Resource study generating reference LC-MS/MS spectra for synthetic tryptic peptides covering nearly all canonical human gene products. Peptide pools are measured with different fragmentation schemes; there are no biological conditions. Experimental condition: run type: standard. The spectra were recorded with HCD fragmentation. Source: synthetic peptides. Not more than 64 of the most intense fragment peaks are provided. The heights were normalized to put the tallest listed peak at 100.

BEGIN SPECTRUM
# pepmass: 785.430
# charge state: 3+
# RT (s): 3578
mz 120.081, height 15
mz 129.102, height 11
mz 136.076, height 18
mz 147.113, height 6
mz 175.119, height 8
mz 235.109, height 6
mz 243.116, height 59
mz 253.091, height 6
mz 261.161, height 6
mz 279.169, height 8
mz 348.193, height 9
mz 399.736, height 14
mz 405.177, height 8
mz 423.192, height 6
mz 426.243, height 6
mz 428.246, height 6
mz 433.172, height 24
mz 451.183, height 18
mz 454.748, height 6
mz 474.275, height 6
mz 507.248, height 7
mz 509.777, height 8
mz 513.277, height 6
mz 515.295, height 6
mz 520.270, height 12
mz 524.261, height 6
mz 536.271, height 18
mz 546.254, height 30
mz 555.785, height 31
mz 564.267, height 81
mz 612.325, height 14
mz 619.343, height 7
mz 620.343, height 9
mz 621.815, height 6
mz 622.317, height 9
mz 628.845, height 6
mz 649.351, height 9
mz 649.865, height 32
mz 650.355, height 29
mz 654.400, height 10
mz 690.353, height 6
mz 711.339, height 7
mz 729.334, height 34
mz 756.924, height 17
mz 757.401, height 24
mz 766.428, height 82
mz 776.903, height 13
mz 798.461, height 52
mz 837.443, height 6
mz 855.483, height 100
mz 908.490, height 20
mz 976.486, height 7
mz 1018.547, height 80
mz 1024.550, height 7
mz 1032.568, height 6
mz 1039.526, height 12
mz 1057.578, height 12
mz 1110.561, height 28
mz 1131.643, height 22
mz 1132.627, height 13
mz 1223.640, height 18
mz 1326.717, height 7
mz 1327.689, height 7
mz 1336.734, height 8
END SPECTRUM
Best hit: YLKDVFAAMALLYGPVQWLR (high, 99%)
PTMs: none
Elemental formula: C114H172N26O26S
Peak identities:
120.081  immonium F
136.076  immonium Y
175.119  y1
399.736  y6 2+
428.246  y7 2+
454.748  b8 2+
474.275  y3
509.777  y8 2+
520.270  b4
555.785  b10 2+
612.325  b11 2+
619.343  b5
649.865  y11-NH3 2+
798.461  y6
837.443  b7
855.483  y7
908.490  b8
1018.547  y8
1039.526  b9
1110.561  b10
1131.643  y9
1223.640  b11
1336.734  b12